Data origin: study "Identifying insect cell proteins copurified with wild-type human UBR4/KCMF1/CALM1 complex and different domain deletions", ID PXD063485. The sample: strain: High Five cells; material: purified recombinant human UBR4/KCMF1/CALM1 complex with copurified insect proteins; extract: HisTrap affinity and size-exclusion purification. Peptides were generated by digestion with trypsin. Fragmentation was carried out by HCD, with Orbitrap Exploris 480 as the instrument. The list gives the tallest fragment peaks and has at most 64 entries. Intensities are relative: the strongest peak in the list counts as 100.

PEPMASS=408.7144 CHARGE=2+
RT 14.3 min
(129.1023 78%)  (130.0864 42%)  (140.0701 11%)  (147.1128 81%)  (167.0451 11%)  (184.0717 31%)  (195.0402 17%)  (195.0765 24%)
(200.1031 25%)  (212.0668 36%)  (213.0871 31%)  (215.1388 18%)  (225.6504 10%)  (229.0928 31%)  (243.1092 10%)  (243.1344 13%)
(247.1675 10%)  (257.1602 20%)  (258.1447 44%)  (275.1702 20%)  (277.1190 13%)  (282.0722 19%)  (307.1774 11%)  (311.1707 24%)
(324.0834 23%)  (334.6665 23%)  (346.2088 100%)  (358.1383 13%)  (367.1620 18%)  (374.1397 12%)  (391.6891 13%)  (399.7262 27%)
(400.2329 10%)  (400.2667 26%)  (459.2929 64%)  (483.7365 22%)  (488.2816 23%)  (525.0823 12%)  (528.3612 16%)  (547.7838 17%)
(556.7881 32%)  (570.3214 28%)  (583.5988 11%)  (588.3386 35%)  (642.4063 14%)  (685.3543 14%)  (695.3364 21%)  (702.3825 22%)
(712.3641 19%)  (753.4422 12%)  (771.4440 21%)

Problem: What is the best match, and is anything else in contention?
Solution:
1) NNELAQK [firm]

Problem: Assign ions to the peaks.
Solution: [(147.11, "y1"), (275.17, "y2"), (346.21, "y3"), (459.29, "y4"), (588.34, "y5"), (702.38, "y6"), (229.09, "b2"), (358.14, "b3"), (129.10, "y1-H2O"), (130.09, "y1-NH3"), (257.16, "y2-H2O"), (258.14, "y2-NH3"), (570.32, "y5-H2O"), (685.35, "y6-NH3"), (212.07, "b2-NH3"), (200.10, "int. AQ"), (215.14, "int. EL-CO"), (243.13, "int. EL")]

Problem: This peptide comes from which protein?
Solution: Uncharacterized protein LOC113501333 (LOC113501333, A0A7E5WC01), residues 15 to 21.

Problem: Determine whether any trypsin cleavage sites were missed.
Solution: It has none.

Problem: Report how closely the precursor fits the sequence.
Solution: The theoretical value, m/z 408.7141, yields a relative error of +0.6 ppm.

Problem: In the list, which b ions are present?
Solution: b2 and b3.